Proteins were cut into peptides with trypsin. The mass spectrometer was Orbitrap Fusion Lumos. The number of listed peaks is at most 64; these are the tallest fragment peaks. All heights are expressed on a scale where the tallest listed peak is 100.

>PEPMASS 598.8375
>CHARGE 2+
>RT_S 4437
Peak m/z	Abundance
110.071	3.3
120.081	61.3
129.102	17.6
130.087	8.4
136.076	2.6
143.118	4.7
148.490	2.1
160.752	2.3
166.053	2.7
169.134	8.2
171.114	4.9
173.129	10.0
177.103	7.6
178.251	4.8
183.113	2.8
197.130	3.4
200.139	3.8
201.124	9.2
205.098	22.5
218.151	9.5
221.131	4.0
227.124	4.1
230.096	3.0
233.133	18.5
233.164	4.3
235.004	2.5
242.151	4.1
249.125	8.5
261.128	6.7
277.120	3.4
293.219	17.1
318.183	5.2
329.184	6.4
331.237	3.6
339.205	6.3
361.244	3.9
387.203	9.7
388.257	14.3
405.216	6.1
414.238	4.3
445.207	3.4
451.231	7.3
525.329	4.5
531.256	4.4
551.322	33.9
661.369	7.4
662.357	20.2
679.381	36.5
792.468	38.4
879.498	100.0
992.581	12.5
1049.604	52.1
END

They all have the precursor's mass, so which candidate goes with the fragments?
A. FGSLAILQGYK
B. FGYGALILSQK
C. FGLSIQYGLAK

Candidate C. Matches (b and y ions) = 5 for A, 3 for B and 12 for C.

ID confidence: high
Peak identities:
120.081 imm. F
129.102 y1-H2O
130.087 y1-NH3
136.076 imm. Y
143.118 internal-GL-CO
171.114 internal-GL
177.103 a2
200.139 y2-H2O
201.124 y2-NH3
205.098 b2
218.151 y2
242.151 internal-IQ
318.183 b3
329.184 internal-SIQ
331.237 y3
387.203 b4-H2O
388.257 y4
405.216 b4
551.322 y5
662.357 y6-NH3
679.381 y6
792.468 y7
879.498 y8
992.581 y9
1049.604 y10